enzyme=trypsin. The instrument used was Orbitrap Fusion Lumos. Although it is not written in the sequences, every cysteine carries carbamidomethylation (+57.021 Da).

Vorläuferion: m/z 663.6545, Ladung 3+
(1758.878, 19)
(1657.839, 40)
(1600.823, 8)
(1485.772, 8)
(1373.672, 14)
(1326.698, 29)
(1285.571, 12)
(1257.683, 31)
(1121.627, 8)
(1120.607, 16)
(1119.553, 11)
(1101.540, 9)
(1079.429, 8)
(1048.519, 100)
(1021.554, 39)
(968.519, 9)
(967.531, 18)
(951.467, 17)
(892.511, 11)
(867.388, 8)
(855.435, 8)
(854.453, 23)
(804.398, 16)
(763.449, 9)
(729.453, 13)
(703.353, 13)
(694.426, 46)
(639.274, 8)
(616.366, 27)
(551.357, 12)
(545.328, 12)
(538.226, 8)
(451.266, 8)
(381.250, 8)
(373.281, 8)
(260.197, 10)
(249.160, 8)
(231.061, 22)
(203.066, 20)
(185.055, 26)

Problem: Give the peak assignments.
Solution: 260.197: y2, 373.281: y3, 545.328: y5, 616.366: y6, 729.453: y7, 892.511: y8, 1021.554: y9, 1257.683: y11, 1600.823: y14, 1657.839: y15, 1758.878: y16, 231.061: b2, 1079.429: b10-H2O, 203.066: a2

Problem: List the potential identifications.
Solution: {"DDTGDVEHVEYLAGDLLK": "99%"}